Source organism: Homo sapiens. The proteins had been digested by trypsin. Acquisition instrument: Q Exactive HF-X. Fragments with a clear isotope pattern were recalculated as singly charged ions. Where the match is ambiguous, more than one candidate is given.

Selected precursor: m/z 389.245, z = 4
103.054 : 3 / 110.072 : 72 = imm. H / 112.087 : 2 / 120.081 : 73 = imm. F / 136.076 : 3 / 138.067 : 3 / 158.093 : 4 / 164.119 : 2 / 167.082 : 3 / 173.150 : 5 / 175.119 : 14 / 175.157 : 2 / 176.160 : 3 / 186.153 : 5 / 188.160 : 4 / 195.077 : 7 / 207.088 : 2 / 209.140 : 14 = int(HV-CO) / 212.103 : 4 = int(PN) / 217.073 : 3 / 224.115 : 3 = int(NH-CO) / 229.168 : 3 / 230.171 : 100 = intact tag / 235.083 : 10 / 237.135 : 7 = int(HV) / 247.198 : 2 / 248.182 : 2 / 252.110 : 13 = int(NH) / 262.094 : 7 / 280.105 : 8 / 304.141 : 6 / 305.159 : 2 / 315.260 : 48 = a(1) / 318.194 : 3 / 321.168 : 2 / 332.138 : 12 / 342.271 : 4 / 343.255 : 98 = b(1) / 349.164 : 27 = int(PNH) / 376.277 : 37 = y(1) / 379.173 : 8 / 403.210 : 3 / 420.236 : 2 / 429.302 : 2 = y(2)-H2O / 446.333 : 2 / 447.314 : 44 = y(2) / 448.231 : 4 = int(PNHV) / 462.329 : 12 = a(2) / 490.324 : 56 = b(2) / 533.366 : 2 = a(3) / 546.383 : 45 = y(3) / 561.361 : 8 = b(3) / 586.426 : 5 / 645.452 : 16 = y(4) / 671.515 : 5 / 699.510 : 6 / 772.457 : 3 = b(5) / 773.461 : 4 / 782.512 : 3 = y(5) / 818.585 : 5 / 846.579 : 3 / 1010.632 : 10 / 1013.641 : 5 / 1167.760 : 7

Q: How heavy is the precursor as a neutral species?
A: The m/z less the proton mass (1.00728), all multiplied by 4, is 1552.951 Da.

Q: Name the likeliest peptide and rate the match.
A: (+229.16)-IFAPNHVVAK(+229.16) 0.99